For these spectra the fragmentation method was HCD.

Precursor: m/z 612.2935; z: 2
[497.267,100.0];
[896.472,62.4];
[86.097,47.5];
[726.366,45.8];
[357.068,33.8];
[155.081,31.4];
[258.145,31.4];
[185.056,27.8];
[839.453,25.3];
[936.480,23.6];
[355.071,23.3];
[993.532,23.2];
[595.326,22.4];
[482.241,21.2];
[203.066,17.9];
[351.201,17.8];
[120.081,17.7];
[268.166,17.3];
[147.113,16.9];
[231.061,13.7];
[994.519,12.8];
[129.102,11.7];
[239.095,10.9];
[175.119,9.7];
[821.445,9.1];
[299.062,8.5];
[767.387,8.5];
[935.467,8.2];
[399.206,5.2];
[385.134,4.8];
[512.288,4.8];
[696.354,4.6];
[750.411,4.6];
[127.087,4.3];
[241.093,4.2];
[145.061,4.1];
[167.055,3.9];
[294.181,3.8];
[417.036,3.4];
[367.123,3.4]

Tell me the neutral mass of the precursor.
The neutral mass is 1222.572 Da, from (m/z − 1.00728) × 2.

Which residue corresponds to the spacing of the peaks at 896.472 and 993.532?
Gap: 97.060 | Match: proline (P) | Residue mass: 97.053

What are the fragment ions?
86.097,imm. L/I
120.081,imm. F
127.087,internal-PG-CO
129.102,y1-H2O
147.113,y1
155.081,internal-PG
203.066,a2
231.061,b2
268.166,internal-PGL
294.181,y2
351.201,y3
367.123,b4-H2O
385.134,b4
399.206,internal-PGLM
482.241,y4
497.267,y9++
512.288,internal-PGLML
595.326,y5
726.366,y6
839.453,y7
896.472,y8
993.532,y9

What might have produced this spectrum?
1) DDPGLMLMGFK 99%

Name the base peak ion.
mz=497.267; ion=y9++; description=the last 9 residues (PGLMLMGFK), charge 2+

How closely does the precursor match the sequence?
The mass error is -0.1 ppm, as the calculated m/z is 612.2936.

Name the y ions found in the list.
y1, y2, y3, y4, y5, y6, y7, y8 and y9.